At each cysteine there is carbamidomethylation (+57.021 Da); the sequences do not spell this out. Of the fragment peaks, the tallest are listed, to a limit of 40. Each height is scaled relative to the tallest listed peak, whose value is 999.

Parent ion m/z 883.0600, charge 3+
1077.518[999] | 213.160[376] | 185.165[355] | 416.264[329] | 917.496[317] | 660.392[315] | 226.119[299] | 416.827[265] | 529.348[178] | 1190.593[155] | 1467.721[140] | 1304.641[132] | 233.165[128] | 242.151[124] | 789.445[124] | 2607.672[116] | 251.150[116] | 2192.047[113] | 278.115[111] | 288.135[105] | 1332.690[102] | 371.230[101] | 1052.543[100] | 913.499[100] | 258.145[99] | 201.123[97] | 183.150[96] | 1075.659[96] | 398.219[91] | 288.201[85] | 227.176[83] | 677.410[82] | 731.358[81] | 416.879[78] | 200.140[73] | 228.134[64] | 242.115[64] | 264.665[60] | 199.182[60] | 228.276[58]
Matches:
1. WTCTSSGSSPQYNICEQMIQIR as its M+1 isotope, 70%
2. WTCTSSGSSPQ(deam)YNICEQMIQIR, 15%
The 1 Da shift has two readings: isotope or deamidation.
Observed mass: 2646.158 Da (M+1 peak)
What each peak is under the best match: y8 at 1077.518; y3 at 416.264; y7 at 917.496; y5 at 660.392; int. PQ at 226.119; y4 at 529.348; y9 at 1190.593; y11 at 1467.721; y10 at 1304.641; int. IQ at 242.151; int. YN at 278.115; b2 at 288.135; y2 at 288.201; int. NI-CO at 200.140; int. NI at 228.134

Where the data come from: Sample origin: Homo sapiens. Sample conditions: material: eutopic endometrial stromal cells; method: SILAC spike-in standard, Q Exactive LC-MS/MS. Proteolytic enzyme: trypsin. Tandem mass spectra were obtained by HCD.